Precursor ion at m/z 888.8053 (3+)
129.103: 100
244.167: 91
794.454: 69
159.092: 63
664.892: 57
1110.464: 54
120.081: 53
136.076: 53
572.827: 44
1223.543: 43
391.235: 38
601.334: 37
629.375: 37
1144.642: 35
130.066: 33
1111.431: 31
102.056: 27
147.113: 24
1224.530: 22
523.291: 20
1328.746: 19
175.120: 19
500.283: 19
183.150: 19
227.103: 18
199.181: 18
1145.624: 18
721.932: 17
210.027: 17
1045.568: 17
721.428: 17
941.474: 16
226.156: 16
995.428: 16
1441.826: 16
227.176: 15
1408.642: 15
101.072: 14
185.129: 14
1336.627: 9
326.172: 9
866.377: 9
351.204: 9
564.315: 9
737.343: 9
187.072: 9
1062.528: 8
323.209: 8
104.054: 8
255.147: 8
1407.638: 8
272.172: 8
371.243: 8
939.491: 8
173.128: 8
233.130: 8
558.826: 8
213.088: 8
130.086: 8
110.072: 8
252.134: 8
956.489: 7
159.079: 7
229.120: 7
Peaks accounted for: 147.113 -> y1 +K | 244.167 -> y2 +P | 391.235 -> y3 +F | 737.343 -> y5 +C[+57.0215]W | 866.377 -> y6 +E | 995.428 -> y7 +E | 1110.464 -> y8 +D | 1223.543 -> y9 +L | 1336.627 -> y10 +L | 1407.638 -> y11 +A | 227.176 -> b2 +LI | 794.454 -> b7 | 1045.568 -> b10 +PPG | 523.291 -> b10++ | 1144.642 -> b11 +V | 572.827 -> b11++ | 629.375 -> b12++ +L | 1328.746 -> b13 +A | 664.892 -> b13++ | 1441.826 -> b14 +L | 721.428 -> b14++ | 129.103 -> y1-H2O | 130.086 -> y1-NH3 | 226.156 -> y2-H2O | 564.315 -> b11-NH3++ | 199.181 -> a2 | 185.129 -> LA internal | 229.120 -> LD internal | 252.134 -> PPG internal | 351.204 -> PPGV internal | 102.056 -> immonium E | 120.081 -> immonium F | 159.092 -> immonium W | 721.932 -> b14++ M+1
Assignment: LIERPANPPGVLALLDEEC[+57.0215]WFPK
Est. probability: 0.99
Modifications: carbamidomethylation on C19; Formula: C123H190N30O34S; Cleavages seen: 14 of 22; Protein match: Myosin-10 (MYH10, P35580); Neutral mass: 2663.394 Da; Order taken from the database: E3-N7, P8-G10, C19-W20

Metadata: Source species: Homo sapiens. Sample details: strain: HUVEC; material: endothelial cell lysate immunoprecipitate; treatment: VEGF; time: 60 min; method: nanoLC-MS/MS Q Exactive, label-free DDA. Fragmentation: HCD.